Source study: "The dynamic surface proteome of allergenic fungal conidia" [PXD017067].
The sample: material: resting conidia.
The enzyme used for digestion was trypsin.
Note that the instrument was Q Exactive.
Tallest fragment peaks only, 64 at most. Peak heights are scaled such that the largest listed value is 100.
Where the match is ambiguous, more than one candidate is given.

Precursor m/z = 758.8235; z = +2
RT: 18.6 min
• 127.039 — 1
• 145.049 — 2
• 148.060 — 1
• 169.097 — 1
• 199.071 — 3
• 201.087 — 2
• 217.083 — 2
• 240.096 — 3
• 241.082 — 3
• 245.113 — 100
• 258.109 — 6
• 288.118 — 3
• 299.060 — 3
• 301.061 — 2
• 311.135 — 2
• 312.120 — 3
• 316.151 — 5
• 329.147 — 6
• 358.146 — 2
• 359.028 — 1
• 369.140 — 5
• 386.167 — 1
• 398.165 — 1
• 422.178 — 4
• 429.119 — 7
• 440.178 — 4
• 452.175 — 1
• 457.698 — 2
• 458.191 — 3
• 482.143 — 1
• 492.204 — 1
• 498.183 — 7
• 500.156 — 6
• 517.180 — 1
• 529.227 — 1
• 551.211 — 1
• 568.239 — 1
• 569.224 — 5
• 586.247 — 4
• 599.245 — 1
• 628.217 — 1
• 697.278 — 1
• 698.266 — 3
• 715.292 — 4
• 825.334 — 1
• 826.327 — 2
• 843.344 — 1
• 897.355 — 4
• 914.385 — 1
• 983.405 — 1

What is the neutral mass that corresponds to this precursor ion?
Multiplying (m/z − 1.00728) by 2 gives a neutral mass of 1515.632 Da.

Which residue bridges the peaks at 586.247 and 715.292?
The spacing of 129.045 matches glutamate (E), whose residue mass is 129.043.

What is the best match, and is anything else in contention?
QEQEAEQASEAAPE - almost certain

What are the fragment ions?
[(148.060, "y1"), (245.113, "y2"), (316.151, "y3"), (258.109, "b2"), (386.167, "b3"), (586.247, "b5"), (715.292, "b6"), (843.344, "b7"), (914.385, "b8"), (240.096, "b2-H2O"), (241.082, "b2-NH3"), (369.140, "b3-NH3"), (498.183, "b4-NH3"), (568.239, "b5-H2O"), (569.224, "b5-NH3"), (697.278, "b6-H2O"), (698.266, "b6-NH3"), (825.334, "b7-H2O"), (826.327, "b7-NH3"), (897.355, "b8-NH3"), (983.405, "b9-H2O"), (169.097, "internal-AP"), (199.071, "internal-SE-H2O"), (201.087, "internal-EA"), (217.083, "internal-SE"), (288.118, "internal-ASE"), (311.135, "internal-QEA-H2O"), (329.147, "internal-QEA"), (458.191, "internal-EQEA")]